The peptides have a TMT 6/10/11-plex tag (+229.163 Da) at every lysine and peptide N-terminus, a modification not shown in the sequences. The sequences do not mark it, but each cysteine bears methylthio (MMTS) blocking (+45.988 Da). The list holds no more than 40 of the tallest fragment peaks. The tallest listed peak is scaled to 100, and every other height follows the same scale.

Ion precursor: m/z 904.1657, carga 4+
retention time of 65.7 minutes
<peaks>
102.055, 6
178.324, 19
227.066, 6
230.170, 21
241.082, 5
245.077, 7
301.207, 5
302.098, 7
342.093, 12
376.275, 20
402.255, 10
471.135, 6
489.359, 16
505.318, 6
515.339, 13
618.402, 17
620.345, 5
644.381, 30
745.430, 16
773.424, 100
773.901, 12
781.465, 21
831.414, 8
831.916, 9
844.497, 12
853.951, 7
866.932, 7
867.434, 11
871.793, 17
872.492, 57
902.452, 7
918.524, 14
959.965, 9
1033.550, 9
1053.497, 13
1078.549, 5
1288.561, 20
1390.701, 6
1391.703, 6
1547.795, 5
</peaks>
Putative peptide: ATIEEVPS(+79.97)EDEGEDAADGVEDLDHYELK, 99%
PTMs: phosphorylation on S8
Elemental formula: C145[13C]8H236N33[15N]2O63P
Theoretical neutral mass: 3612.6286 Da
Precursor error: +1.4 ppm
Explained intensity: 79%
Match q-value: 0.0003
Neutral mass: 3612.634 Da
Peak annotations:
immonium E	102.055
internal ED-H2O	227.066
whole tag	230.170
internal ED	245.077
b1	301.207
internal DEG	302.098
y1	376.275
b2	402.255
y2	489.359
b3	515.339
y3	618.402
b4	644.381
a5	745.430
b5	773.424
y11++	773.901
y4	781.465
y12++	831.414
y12++ isotope	831.916
a6	844.497
y13++	866.932
y13++ isotope	867.434
b6	872.492
y14++	902.452
y5	918.524
y15++	959.965
y6	1033.550
y9	1390.701
y9 isotope	1391.703

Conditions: The sample material stems from Mus musculus. Conditions of this sample: strain: C57BL/6J; material: quadriceps muscle; extract: TiO2 phosphopeptide enrichment (acetyl-lysine flow-through); sex: female; mixed groups: young, aged, aged + Corylin, pooled reference. The proteins were cleaved with trypsin. Run on Orbitrap Fusion Lumos.